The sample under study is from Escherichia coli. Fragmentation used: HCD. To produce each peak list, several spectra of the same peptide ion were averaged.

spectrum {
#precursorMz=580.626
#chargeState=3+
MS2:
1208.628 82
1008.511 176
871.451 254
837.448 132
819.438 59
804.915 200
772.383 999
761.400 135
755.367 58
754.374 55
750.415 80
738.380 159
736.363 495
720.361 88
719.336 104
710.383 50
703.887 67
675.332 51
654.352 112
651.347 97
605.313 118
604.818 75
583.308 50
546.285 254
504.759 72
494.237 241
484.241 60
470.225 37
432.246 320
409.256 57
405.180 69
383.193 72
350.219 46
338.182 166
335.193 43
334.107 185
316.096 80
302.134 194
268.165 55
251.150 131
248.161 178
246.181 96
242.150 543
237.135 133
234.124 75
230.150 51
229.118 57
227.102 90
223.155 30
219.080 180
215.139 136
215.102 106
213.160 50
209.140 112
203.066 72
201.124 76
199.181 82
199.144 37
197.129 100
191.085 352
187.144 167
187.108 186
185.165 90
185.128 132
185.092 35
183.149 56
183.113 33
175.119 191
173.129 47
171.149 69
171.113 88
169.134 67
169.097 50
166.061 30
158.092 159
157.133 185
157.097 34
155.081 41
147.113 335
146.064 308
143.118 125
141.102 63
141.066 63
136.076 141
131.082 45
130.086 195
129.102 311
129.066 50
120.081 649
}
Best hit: MSDVVSLHVPENPSTK (prob. 99%)
Modified residues: none | Monoisotopic mass: 1738.8560 Da | Matched intensity: 42% | Bond coverage: 14 of 15 | Protein: D-3-phosphoglycerate dehydrogenase (serA, P0A9T0) | Protein positions: 203-218 | Taxon: Escherichia coli
Fragment assignments:
- 129.102: y1-H2O
- 130.086: y1-NH3
- 147.113: y1
- 191.085: a2
- 219.080: b2
- 230.150: y2-H2O
- 248.161: y2
- 302.134: internal SDV
- 316.096: b3-H2O
- 334.107: b3
- 335.193: y3
- 338.182: internal SLH
- 350.219: internal LHV
- 432.246: y4
- 504.759: y9++
- 546.285: y5
- 604.818: y11++
- 654.352: y12++
- 675.332: y6
- 703.887: y13++
- 754.374: y7-H2O
- 761.400: y14++
- 772.383: y7
- 804.915: y15++
- 871.451: y8
- 1008.511: y9
- 1208.628: y11